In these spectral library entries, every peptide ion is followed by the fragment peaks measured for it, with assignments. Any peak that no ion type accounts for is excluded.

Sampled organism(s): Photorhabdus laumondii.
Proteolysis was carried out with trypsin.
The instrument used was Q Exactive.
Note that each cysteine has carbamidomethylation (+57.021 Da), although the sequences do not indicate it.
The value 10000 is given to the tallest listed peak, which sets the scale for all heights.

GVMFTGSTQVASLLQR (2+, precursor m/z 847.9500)
120.0812;1964 <imm(F)>
129.1025;2244 <a2>
157.0974;1399 <b2>
175.1192;2267 <y1>
221.1284;563 <int FT-28>
242.1500;343 <int LQ>
249.1237;1152 <int FT>
251.1216;1930 <int MF-28>
258.1453;815 <int VAS>
279.1165;1119 <int MF>
288.1376;5820 <b3>
303.1778;1566 <y2>
306.1441;347 <int FTG>
362.1529;362 <int MFT-18>
380.1631;922 <int MFT>
407.2116;794 <a4>
416.2623;2150 <y3>
435.2075;526 <b4>
437.1854;434 <int MFTG>
508.2575;654 <a5>
518.2408;392 <b5-18>
529.3464;1153 <y4>
536.2552;825 <b5>
593.2766;357 <b6>
616.3785;3340 <y5>
621.8436;476 <y12-18(2+)>
662.2972;525 <b7-18>
687.4156;6401 <y6>
695.3815;497 <y13-18(2+)>
760.8967;419 <y14-18(2+)>
786.4844;4138 <y7>
838.9407;459 <prec-18(2+)>
914.5439;3298 <y8>
1015.5905;3555 <y9>
1102.6229;3188 <y10>
1141.6317;523 <y11-18>
1159.6448;10000 <y11>
1242.6820;634 <y12-18>
1260.6935;8228 <y12>
1389.7563;439 <y13-18>
1407.7607;2729 <y13>
1538.7994;406 <y14>
Reliability: 99%

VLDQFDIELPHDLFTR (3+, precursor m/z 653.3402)
185.1651;5815 <a2>
201.1239;966 <int LD-28>
213.1602;2227 <b2>
215.1394;668 <int IE-28>
229.1184;1102 <int LD>
243.1342;623 <int IE>
244.0932;2974 <int DQ>
263.1025;424 <int FD>
328.1873;652 <b3>
357.1768;526 <int LDQ>
358.1598;835 <int DIE>
376.1873;420 <int FDI>
391.1610;724 <int DQF>
394.7066;870 <y6(2+)>
423.2354;527 <y3>
443.2333;1937 <y7(2+)>
499.7766;514 <y8(2+)>
505.2286;833 <int FDIE>
506.1863;1105 <int DQFD>
536.3208;1129 <y4>
555.2897;307 <y9-18(2+)>
564.2966;564 <y9(2+)>
620.8398;815 <y10(2+)>
651.3468;847 <y5>
678.3516;1060 <y11(2+)>
751.8853;1110 <y12(2+)>
788.4061;767 <y6>
807.4049;746 <y13-17(2+)>
873.4279;794 <y14(2+)>
885.4588;10000 <y7>
998.5421;2155 <y8>
1109.5815;319 <y9-18>
1127.5875;2366 <y9>
1240.6713;752 <y10>
1355.6986;1012 <y11>
1502.7704;524 <y12>
Reliability: 99%

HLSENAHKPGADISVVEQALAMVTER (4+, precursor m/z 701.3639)
201.1237;889 <int LS>
203.0849;463 <int AM>
223.1558;1339 <a2>
229.1185;1265 <int DI>
240.0980;1215 <int EQ-18>
251.1505;2785 <b2>
258.1091;582 <int EQ>
304.1630;549 <y2>
341.1464;639 <int PGAD>
357.1775;675 <int VEQ>
405.2099;1936 <y3>
459.2344;551 <b8(2+)>
486.5771;925 <b14(3+)>
504.2777;2957 <y4>
519.5993;908 <b15(3+)>
552.6218;755 <b16(3+)>
595.6368;1388 <b17(3+)>
629.3021;1157 <b12(2+)>
635.3179;6240 <y5>
638.3224;1753 <b18(3+)>
652.3057;635 <b6>
662.0019;1038 <b19(3+)>
662.3356;1464 <b19(3+) iso1>
685.8460;856 <b13(2+)>
706.3560;10000 <y6>
720.3564;2000 <b14-18(2+)>
729.3609;2554 <b14(2+)>
761.3732;480 <a7>
769.8903;2292 <b15-18(2+)>
778.8956;5575 <b15(2+)>
789.3571;867 <b7>
819.4391;7339 <y7>
828.4289;3277 <b16(2+)>
890.4776;4268 <y8>
892.9507;2416 <b17(2+)>
917.4574;744 <b8>
956.9797;1187 <b18(2+)>
992.4996;2225 <b19(2+)>
1001.5074;556 <y9-17>
1018.5366;2517 <y9>
1147.5789;1822 <y10>
1246.6461;707 <y11>
Reliability: 99%